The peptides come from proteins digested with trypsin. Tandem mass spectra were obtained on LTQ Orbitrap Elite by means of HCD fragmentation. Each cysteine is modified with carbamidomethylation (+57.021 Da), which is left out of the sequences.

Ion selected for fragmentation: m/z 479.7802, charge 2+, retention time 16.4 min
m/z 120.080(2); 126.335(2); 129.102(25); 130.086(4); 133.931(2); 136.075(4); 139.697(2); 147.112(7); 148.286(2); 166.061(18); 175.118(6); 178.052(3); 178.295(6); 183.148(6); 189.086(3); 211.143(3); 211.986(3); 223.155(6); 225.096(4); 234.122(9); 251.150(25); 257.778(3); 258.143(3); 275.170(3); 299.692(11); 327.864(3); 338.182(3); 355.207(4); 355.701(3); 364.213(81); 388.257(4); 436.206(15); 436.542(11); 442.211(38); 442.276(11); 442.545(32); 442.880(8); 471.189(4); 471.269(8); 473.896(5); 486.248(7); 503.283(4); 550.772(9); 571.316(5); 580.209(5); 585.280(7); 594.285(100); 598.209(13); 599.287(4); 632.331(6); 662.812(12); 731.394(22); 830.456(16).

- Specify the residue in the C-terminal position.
  Lysine (K)

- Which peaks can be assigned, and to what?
  y1 +K at 147.112, y2 +Q at 275.170, y3 +I at 388.257, y4 +D at 503.283, y5 +E at 632.331, y6 +V at 731.394, y7 +V at 830.456, b5 at 571.316, y1-H2O at 129.102, y1-NH3 at 130.086, y2-NH3 at 258.143, y4-NH3 at 486.248, b2-NH3 at 211.143, prec-NH3²⁺ at 471.269

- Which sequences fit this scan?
  KVVEDIQK - 0.99

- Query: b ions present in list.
  b5.